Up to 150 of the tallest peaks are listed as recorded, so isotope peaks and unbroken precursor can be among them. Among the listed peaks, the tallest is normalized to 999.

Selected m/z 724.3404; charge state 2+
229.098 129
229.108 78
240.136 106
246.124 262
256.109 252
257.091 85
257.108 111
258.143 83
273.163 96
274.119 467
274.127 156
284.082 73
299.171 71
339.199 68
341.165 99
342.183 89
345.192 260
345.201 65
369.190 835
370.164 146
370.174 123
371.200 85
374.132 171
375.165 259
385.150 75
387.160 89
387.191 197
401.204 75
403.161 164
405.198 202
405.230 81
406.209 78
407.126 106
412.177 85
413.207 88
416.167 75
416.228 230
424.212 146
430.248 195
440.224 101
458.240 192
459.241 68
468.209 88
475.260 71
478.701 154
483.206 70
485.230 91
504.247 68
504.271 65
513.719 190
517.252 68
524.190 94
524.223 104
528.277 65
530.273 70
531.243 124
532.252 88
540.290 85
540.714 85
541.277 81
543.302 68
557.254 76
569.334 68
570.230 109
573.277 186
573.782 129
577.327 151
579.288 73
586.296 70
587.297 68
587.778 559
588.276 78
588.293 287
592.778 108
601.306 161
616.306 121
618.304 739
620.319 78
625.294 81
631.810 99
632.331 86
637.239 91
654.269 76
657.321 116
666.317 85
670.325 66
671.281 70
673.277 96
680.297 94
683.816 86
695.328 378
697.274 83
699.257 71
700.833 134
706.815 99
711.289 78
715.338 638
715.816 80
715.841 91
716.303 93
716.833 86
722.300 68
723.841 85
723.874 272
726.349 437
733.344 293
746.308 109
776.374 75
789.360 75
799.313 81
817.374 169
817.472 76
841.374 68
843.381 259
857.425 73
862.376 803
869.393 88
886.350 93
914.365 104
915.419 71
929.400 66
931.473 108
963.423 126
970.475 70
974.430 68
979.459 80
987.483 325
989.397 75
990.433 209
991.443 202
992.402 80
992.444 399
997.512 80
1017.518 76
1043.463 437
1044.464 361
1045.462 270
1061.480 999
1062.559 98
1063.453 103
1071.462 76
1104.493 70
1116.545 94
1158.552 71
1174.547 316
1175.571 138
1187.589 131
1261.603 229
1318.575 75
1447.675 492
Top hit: WSLAQEDNVEEK
How sure: secure
Calculated monoisotopic mass: 1446.6627 Da | Error: +2.5 ppm | Share of listed intensity explained: 42% | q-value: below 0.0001 | Protein match: Acid phosphatase (CCNA_00363, A0A0H3C548) | Taxon: Caulobacter vibrioides
Peak labels:
- 246.124: a2
- 256.109: b2-H2O
- 258.143: y2-H2O
- 274.119: b2
- 369.190: b3-H2O
- 387.191: y3-H2O
- 405.198: y3
- 440.224: b4-H2O
- 458.240: b4
- 459.241: b4 isotope
- 504.271: y4
- 531.243: y9^2+
- 586.296: b5
- 587.778: y10^2+
- 588.276: y10^2+ isotope
- 618.304: y5
- 715.338: b6
- 715.816: parent-NH3^2+
- 716.303: y6-NH3
- 733.344: y6
- 862.376: y7
- 990.433: y8
- 991.443: y8 isotope
- 1043.463: b9
- 1044.464: b9 isotope
- 1045.462: b9 2nd isotope
- 1061.480: y9
- 1174.547: y10
- 1261.603: y11
- 1447.675: parent

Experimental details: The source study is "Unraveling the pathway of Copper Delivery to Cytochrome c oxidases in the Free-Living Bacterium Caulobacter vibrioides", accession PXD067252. The sample under study is from Caulobacter vibrioides NA1000. Sample details: strain: NA1000; material: whole cells. Digestion of the proteins employed trypsin. The instrument was timsTOF Pro.